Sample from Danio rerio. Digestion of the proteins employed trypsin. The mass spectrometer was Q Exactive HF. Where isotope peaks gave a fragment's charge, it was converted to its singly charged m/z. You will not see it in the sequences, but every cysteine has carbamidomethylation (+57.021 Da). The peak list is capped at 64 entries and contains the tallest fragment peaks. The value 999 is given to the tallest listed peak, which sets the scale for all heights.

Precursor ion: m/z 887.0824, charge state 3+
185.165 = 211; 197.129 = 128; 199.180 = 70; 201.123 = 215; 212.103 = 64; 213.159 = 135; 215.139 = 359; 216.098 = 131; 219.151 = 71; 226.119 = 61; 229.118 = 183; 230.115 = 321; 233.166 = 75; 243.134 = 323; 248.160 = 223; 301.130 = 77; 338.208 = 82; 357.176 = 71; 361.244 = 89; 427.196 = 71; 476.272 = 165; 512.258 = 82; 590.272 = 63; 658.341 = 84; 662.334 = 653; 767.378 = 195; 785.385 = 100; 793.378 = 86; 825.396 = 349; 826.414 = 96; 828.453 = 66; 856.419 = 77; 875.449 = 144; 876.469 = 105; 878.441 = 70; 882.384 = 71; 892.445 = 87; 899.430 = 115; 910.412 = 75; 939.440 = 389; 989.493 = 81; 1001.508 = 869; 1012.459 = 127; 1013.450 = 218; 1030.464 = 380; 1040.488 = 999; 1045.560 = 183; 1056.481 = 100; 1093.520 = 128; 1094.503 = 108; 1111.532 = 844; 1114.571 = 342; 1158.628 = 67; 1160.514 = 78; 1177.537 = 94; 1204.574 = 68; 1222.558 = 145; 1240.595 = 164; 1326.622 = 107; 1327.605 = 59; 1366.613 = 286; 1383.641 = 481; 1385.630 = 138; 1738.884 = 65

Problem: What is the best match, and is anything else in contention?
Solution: EILENWNMFVGSQATNYGEDLTK
Match confidence: 99%

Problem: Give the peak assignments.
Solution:
mz,ion
248.160,y(2)
361.244,y(3)
476.272,y(4)
662.334,y(6)
825.396,y(7)
939.440,y(8)
1040.488,y(9)
1111.532,y(10)
1326.622,y(12)
1383.641,y(13)
243.134,b(2)
785.385,b(6)
899.430,b(7)
1030.464,b(8)
1177.537,b(9)
1093.520,y(10)-H2O
1094.503,y(10)-NH3
1222.558,y(11)-NH3
1366.613,y(13)-NH3
338.208,b(3)-H2O
767.378,b(6)-H2O
1012.459,b(8)-H2O
1013.450,b(8)-NH3
1160.514,b(9)-NH3
215.139,a(2)
201.123,DL-CO internal
216.098,SQ internal
229.118,DL internal
301.130,NW internal
357.176,LEN internal

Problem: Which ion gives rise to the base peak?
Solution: What appears at m/z 1040.488 is y(9), namely the last 9 residues (TNYGEDLTK), charge 1+.

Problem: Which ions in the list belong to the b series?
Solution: b2, b6, b7, b8 and b9.

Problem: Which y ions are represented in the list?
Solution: y2, y3, y4, y6, y7, y8, y9, y10, y12 and y13.

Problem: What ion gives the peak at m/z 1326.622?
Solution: Ion: y(12). m/z: 1326.622. Corresponds to the last 12 residues (SQATNYGEDLTK), charge 1+.